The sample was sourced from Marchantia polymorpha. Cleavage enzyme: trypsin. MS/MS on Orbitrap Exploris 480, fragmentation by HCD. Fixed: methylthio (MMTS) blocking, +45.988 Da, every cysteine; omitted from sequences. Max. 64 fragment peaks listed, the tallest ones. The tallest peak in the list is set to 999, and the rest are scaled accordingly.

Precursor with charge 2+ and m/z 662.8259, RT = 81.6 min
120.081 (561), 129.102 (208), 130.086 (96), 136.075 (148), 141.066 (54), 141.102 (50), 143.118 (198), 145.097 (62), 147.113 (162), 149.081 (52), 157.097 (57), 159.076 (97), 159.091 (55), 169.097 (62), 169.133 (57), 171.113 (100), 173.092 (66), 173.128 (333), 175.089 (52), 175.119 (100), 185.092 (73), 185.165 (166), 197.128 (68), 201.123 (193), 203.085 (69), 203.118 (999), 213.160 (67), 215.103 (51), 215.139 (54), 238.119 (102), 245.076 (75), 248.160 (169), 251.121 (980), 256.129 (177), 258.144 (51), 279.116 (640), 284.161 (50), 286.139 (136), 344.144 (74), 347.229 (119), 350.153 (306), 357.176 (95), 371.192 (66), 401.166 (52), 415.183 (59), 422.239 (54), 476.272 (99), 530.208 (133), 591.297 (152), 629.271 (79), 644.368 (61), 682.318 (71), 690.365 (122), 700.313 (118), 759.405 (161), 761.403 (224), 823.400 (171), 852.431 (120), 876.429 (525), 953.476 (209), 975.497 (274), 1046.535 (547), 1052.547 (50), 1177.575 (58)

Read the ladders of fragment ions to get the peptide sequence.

A precursor at m/z 662.8259 with charge 2+ means a neutral mass of 1323.637 Da.

Beginning at water plus a proton (19.018), read the y ions from the C-terminus:
y1 147.113: +128.095 = K
y2 248.160: +101.047 = T
y3 347.229: +99.069 = V
y4 476.272: +129.043 = E
y5 591.297: +115.025 = D
y6 690.365: +99.068 = V
y7 761.403: +71.038 = A
y8 876.429: +115.026 = D
y9 975.497: +99.068 = V
y10 1046.535: +71.038 = A
y11 1177.575: +131.040 = M
From the end of the y ladder to the whole peptide (MH+): 147.07 = F

We read the b series from the N-terminus, starting from a proton (1.007):
b2 279.116: +278.109 = a gap, perhaps D + Y, or F + M
b3 350.153: +71.037 = A

The peptide comes out as FMAVDAVDEVTK, calculated mass 1323.638 Da.

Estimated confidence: confident, 99%
Marked peaks: a2 at 251.121, b2 at 279.116, immonium F at 120.081, y10 at 1046.535, y8 at 876.429, VT-CO internal at 173.128, b3 at 350.153, y9 at 975.497, y7 at 761.403, y1-H2O at 129.102, AV-CO internal at 143.118, VT internal at 201.123, y2 at 248.160, y1 at 147.113, y5 at 591.297, AVD internal at 286.139, y6 at 690.365, y3 at 347.229, AV internal at 171.113, y4 at 476.272, y1-NH3 at 130.086, AVDA internal at 357.176, DE internal at 245.076, VDE internal at 344.144, MA internal at 203.085, AVDE internal at 415.183, y11 at 1177.575, MA-CO internal at 175.089, DAVD internal at 401.166, VD internal at 215.103
Apparently also in the isolation window: ATTVTGLEMFQK, charge 2, m/z 663.34; its peaks: b2 at 173.092, y3 at 422.239, y5 at 682.318, y7 at 852.431, y8 at 953.476, y9 at 1052.547